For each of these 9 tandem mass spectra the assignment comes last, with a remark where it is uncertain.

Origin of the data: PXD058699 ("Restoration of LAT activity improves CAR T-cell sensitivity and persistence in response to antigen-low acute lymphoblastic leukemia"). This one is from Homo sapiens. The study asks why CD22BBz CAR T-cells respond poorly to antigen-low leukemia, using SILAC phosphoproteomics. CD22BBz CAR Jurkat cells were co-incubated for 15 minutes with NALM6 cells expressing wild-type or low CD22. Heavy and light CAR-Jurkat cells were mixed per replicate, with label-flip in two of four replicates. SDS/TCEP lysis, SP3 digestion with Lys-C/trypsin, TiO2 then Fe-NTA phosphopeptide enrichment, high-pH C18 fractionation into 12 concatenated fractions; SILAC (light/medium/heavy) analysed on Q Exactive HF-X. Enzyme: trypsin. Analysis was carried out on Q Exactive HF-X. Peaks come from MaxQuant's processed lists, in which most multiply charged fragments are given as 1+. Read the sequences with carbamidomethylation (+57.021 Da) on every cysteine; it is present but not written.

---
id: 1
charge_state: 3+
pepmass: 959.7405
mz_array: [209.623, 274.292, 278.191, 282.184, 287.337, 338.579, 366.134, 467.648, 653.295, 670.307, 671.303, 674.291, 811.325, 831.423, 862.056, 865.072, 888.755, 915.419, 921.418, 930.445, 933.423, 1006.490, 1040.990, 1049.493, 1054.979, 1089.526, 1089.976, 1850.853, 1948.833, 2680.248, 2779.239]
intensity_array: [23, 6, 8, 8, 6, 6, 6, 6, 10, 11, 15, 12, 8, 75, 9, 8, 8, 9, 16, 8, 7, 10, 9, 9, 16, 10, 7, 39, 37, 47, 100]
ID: ADTEGKS(ph)PSHSSSNRPFT(ph)PPTSTGGSK, probability 0.15 or ADT(ph)EGKSPSHSSSNRPFT(ph)PPTSTGGSK, probability 0.15
The doubt is over which residue is modified.
Peaks accounted for for the leading candidate:
671.303 b7-H3PO4+
811.325 b15++
831.423 y9+
1054.979 y20++
1948.833 b18-H3PO4+

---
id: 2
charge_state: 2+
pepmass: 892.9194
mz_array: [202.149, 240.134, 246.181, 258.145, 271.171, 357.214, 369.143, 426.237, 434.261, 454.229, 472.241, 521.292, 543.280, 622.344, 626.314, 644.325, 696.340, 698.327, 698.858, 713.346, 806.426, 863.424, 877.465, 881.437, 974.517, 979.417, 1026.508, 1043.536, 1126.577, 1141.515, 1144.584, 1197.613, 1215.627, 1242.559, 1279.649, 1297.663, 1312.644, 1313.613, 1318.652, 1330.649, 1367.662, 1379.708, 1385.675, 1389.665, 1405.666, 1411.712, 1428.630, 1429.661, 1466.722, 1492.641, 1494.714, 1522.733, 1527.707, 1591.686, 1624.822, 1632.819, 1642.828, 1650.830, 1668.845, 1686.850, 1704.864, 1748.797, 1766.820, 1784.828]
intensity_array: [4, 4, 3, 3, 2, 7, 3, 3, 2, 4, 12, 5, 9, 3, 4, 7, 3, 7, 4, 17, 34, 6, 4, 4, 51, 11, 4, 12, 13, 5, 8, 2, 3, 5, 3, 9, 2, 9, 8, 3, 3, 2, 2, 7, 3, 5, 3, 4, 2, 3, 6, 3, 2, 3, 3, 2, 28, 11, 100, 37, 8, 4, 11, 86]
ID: KEVDATS(ph)PAPSTSSTVK, probability 0.99
Error: +0.1 ppm
Explained intensity: 50%
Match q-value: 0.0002
Protein: Gamma-interferon-inducible protein 16 (IFI16, Q16666)
Peaks accounted for:
240.134 b2-H2O+
246.181 y2+
258.145 b2+
357.214 b3+
434.261 y4+
454.229 b4-H2O+
472.241 b4+
521.292 y5+
543.280 b5+
622.344 y6+
626.314 b6-H2O+
644.325 b6+
713.346 b7-H3PO4+
806.426 y8+
877.465 y9+
881.437 b9-H3PO4+
974.517 y10+
979.417 b9+
1043.536 y11-H3PO4+
1141.515 y11+
1144.584 y12-H3PO4+
1215.627 y13-H3PO4+
1242.559 y12+
1313.613 y13+
1330.649 y14-H3PO4+
1428.630 y14+
1527.707 y15+
1784.828 p+

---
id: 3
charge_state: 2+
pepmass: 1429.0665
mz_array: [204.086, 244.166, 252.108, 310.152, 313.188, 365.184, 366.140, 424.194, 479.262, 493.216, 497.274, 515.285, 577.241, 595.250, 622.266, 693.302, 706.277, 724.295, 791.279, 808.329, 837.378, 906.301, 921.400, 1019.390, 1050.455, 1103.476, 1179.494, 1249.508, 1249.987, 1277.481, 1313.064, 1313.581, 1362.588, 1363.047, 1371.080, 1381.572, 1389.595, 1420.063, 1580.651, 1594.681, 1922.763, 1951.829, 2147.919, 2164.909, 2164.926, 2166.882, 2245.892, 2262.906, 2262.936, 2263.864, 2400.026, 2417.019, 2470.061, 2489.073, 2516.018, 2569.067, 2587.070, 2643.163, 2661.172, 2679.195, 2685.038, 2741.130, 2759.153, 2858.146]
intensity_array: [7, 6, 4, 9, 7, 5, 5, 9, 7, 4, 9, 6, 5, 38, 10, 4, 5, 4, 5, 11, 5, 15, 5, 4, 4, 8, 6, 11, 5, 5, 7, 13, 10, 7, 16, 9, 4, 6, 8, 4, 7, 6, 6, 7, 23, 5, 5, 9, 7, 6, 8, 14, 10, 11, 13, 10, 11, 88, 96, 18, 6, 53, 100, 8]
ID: TAHNS(ph)EADLEESFNEHELEPSS(ph)PK, probability 0.90 or TAHNS(ph)EADLEESFNEHELEPS(ph)SPK, probability 0.10
The doubt is over which residue is modified.
Error: +0.7 ppm
Explained intensity: 31%
Protein: PHD finger protein 6 (PHF6, Q8IWS0)
Peaks accounted for for the leading candidate:
244.166 y2+
310.152 b3+
313.188 y3-H3PO4+
424.194 b4+
493.216 b5-H3PO4+
497.274 y5-H3PO4+
577.241 y5-H2O+
595.250 y5+
622.266 b6-H3PO4+
693.302 b7-H3PO4+
706.277 y6-H2O+
724.295 y6+
791.279 b7+
808.329 b8-H3PO4+
837.378 y7+
906.301 b8+
921.400 b9-H3PO4+
1019.390 b9+
1050.455 b10-H3PO4+
1103.476 y9+
1179.494 b11-H3PO4+
1277.481 b11+
1420.063 p-H2O++
1580.651 y13+
1922.763 b17-H3PO4+
1951.829 y16+
2164.909 b19-H3PO4+
2245.892 b19-NH3+
2262.906 b19+
2516.018 b22-H3PO4+
2587.070 y22-H3PO4+
2685.038 y22+

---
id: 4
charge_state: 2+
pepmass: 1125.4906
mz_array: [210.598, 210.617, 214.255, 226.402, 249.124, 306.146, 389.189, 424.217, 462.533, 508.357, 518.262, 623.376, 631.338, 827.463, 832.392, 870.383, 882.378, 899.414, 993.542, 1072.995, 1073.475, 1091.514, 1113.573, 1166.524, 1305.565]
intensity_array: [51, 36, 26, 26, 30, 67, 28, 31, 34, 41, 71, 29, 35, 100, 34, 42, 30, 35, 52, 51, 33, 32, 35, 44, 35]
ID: SAFT(ph)PATATGSSPS(ph)PVLGQGEK, probability 0.25 or SAFTPAT(ph)ATGSSPS(ph)PVLGQGEK, probability 0.20 or SAFTPATATGSS(ph)PS(ph)PVLGQGEK, probability 0.20 or SAFTPATAT(ph)GSSPS(ph)PVLGQGEK, probability 0.15
The doubt is over which residue is modified.
Protein: Intersectin-1 (ITSN1, Q15811)
Peaks accounted for for the leading candidate:
306.146 b3+
518.262 y5+
631.338 y6+
827.463 y8+
993.542 y10-H3PO4+
1091.514 y10+
1305.565 y13-NH3+

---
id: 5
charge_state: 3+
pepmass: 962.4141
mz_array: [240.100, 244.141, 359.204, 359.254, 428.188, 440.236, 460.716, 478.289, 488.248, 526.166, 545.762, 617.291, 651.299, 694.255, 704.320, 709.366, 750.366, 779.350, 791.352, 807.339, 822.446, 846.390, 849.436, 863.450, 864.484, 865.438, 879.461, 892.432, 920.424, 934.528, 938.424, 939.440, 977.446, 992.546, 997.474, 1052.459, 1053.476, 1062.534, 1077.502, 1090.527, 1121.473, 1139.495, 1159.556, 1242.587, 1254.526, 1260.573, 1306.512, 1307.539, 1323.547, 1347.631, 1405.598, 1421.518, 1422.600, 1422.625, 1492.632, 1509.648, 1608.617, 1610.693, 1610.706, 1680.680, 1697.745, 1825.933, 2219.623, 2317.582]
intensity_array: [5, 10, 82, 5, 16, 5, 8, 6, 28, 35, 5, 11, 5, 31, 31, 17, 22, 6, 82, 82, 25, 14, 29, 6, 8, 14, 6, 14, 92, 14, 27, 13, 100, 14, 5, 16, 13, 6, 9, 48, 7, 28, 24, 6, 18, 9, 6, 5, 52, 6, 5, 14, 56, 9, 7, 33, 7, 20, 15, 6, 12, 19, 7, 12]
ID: RSS(ph)DPALIGLSTSVS(ph)DSNFSSEEPSR, probability 0.75 or RS(ph)SDPALIGLSTSVS(ph)DSNFSSEEPSR, probability 0.20
The doubt is over which residue is modified.
Protein: Partitioning defective 3 homolog (PARD3, Q8TEW0)
Peaks accounted for for the leading candidate:
244.141 b2+
359.204 y3+
428.188 b4-H3PO4+
440.236 b9-H3PO4++
460.716 b8++
488.248 y4+
526.166 b4+
617.291 y5+
694.255 b6+
704.320 y6+
709.366 b7-H3PO4+
779.350 a7+
791.352 y7+
807.339 b7+
822.446 b8-H3PO4+
879.461 b9-H3PO4+
892.432 a8+
920.424 b8+
938.424 y8+
977.446 b9+
992.546 b10-H3PO4+
1052.459 y9+
1062.534 a10+
1090.527 b10+
1139.495 y10+
1159.556 b11-H2O+
1254.526 y11+
1323.547 y12-H3PO4+
1347.631 b13-H2O+
1421.518 y12+
1422.625 y13-H3PO4+
1509.648 y14-H3PO4+
1610.693 y15-H3PO4+

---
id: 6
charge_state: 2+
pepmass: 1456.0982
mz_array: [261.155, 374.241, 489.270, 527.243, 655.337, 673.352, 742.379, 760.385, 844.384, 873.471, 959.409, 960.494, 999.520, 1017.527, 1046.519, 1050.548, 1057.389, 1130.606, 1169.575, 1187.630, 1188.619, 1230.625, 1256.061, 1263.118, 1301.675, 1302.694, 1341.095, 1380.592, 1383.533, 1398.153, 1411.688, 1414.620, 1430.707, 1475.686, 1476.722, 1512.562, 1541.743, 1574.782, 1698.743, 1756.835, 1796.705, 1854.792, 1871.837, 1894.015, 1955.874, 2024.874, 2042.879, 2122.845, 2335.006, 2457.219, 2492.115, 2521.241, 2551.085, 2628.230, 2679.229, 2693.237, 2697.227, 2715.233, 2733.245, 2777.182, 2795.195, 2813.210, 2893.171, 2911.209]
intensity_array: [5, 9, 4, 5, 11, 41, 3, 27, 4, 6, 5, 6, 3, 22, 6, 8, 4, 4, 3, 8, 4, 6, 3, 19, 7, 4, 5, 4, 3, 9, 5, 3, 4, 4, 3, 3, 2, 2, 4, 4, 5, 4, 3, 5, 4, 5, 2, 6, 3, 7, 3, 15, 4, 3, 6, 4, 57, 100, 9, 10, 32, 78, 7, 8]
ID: S(ph)SQGTESGKDS(ph)EQENGLGSLSPSDLNK, probability 0.60 or SSQGT(ph)ESGKDS(ph)EQENGLGSLSPSDLNK, probability 0.15 or SS(ph)QGTESGKDS(ph)EQENGLGSLSPSDLNK, probability 0.15 or SSQGTES(ph)GKDS(ph)EQENGLGSLSPSDLNK, probability 0.05
The doubt is over which residue is modified.
Protein: Telomerase-binding protein EST1A (SMG6, Q86US8)
Peaks accounted for for the leading candidate:
261.155 y2+
374.241 y3+
489.270 y4+
655.337 y6-H2O+
673.352 y6+
742.379 y7-H2O+
760.385 y7+
844.384 b9-H3PO4+
873.471 y8+
959.409 b10-H3PO4+
960.494 y9+
999.520 y10-H2O+
1017.527 y10+
1057.389 b10+
1130.606 y11+
1187.630 y12+
1256.061 y24-H2O++
1301.675 y13+
1383.533 b13-H3PO4+
1430.707 y14+
1512.562 b14-H3PO4+
1541.743 y15-NH3+
1756.835 y17-H3PO4+
1796.705 b17-H3PO4+
1854.792 y17+
1871.837 y18-H3PO4+
2911.209 p+

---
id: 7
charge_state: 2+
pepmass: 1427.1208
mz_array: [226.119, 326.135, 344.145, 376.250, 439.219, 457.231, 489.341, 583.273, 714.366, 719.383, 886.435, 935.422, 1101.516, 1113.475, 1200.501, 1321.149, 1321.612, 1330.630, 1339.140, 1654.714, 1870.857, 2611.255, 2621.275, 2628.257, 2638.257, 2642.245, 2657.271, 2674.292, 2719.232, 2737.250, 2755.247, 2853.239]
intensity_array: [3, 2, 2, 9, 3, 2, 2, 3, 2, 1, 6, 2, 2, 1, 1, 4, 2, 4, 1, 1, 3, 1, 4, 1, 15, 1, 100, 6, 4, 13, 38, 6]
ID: (ac)-AETLSGLGDSGAAGAAALSS(ph)ASS(ph)ETGTRR, probability 0.25 or (ac)-AETLSGLGDSGAAGAAALSS(ph)AS(ph)SETGTRR, probability 0.20 or (ac)-AETLSGLGDSGAAGAAALSSAS(ph)S(ph)ETGTRR, probability 0.20
The doubt is over which residue is modified.
Peaks accounted for for the leading candidate:
326.135 b3-H2O+
344.145 b3+
439.219 b4-H2O+
457.231 b4+
583.273 b6-H2O+
714.366 b7+
719.383 y6+
935.422 y20-H3PO4++
1101.516 b12+
1113.475 y10-H3PO4+
1200.501 y11-H3PO4+
1321.612 y28-H3PO4++
2642.245 y28-H3PO4+
2853.239 p+

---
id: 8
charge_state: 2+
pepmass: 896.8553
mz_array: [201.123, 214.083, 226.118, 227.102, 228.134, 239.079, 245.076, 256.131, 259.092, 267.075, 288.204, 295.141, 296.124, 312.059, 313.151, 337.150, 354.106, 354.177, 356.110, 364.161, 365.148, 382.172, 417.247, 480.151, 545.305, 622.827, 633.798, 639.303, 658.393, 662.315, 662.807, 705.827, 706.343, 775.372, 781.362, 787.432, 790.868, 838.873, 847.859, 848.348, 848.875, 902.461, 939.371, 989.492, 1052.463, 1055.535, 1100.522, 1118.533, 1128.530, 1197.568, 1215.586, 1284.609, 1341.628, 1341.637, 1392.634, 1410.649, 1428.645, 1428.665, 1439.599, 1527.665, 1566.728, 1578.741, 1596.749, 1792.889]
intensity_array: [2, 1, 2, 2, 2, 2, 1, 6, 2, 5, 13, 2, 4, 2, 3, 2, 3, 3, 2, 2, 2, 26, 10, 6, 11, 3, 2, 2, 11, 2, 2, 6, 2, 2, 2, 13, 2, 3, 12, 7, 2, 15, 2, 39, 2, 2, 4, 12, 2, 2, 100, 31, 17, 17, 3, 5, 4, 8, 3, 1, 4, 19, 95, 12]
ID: S(ph)VSGS(ph)PESDELQELR, probability 0.99
Error: -0.3 ppm
Explained intensity: 55%
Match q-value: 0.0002
Protein: Treslin (TICRR, Q7Z2Z1)
Peaks accounted for:
227.102 int. PE
239.079 a2+
245.076 int. DE
256.131 b3-H3PO4+
267.075 b2+
288.204 y2+
312.059 int. SGS(ph)
313.151 b4-H3PO4+
354.106 b3+
417.247 y3+
480.151 b5-H3PO4+
545.305 y4+
658.393 y5+
787.432 y6+
902.461 y7+
989.492 y8+
1100.522 y9-H2O+
1118.533 y9+
1197.568 y10-H2O+
1215.586 y10+
1284.609 y11-H3PO4+
1341.628 y12-H3PO4+
1428.665 y13-H3PO4+
1439.599 y12+

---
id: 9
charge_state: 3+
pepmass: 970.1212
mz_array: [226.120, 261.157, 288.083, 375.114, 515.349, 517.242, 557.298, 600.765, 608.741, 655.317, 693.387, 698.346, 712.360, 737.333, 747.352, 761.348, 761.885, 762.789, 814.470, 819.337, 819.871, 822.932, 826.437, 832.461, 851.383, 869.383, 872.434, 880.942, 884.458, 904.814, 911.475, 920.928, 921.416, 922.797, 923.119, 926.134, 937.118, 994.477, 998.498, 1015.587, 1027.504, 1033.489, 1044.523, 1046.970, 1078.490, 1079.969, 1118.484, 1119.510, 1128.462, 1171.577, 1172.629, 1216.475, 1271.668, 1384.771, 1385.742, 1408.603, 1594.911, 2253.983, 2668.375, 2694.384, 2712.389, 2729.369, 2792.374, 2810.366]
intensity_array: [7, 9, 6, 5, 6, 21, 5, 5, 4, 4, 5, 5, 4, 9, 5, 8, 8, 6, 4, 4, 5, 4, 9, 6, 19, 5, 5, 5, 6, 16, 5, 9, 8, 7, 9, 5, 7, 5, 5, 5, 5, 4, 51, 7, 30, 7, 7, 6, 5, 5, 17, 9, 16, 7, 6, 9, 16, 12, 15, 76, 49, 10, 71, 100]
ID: RTGSDHTNPT(ph)S(ph)PLLVKPSDLLEENK, probability 0.55 or RTGSDHT(ph)NPTS(ph)PLLVKPSDLLEENK, probability 0.35
The doubt is over which residue is modified.
Protein: RalBP1-associated Eps domain-containing protein 1 (REPS1, Q96D71)
Peaks accounted for for the leading candidate:
261.157 y2+
517.242 b5+
608.741 b11-H3PO4++
737.333 b7-H2O+
762.789 b13++
819.337 b14++
819.871 b15-H3PO4++
832.461 y15-H3PO4++
851.383 b8-H2O+
869.383 b8+
872.434 y15-H2O++
1027.504 y9-NH3+
1033.489 b19-H3PO4++
1044.523 y9+
1119.510 y19-NH3++
1172.629 y10+
1216.475 b11-H3PO4+
1271.668 y11+
1384.771 y12+
1594.911 y14+